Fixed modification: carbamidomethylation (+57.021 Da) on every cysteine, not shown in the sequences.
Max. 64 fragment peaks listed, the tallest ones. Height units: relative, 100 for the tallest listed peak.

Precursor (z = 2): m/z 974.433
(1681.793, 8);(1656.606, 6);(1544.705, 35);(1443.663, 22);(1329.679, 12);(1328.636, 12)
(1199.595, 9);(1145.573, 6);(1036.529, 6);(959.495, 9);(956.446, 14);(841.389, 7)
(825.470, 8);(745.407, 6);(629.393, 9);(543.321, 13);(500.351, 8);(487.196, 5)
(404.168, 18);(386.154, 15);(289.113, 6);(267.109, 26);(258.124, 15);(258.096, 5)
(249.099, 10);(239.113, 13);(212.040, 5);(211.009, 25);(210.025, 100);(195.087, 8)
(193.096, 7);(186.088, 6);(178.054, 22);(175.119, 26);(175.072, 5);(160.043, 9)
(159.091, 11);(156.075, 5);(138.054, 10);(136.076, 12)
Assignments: {"y1": 175.12, "y4": 500.35, "y5": 629.39, "y8": 1036.53, "y9": 1199.60, "y10": 1328.64, "y11": 1443.66, "y12": 1544.71, "y13^2": 841.39, "b2": 267.11, "b3": 404.17, "b2-H2O": 249.10, "b3-H2O": 386.15, "a2": 239.11, "Imm-Y": 136.08}
Possible identities:
1) EHHTDEYEYDELIVR | very likely, 90%
Elemental formula: C85H122N22O31
Matched intensity: 41%
Precursor neutral mass: 1946.851 Da

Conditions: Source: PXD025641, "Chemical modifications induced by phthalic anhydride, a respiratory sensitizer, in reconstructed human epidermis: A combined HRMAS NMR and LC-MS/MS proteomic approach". The sample was prepared from Homo sapiens. Recorded for this sample: material: reconstructed human epidermis; treatment: phthalic anhydride (13C). Enzyme: trypsin. The instrument in this experiment was Q Exactive HF.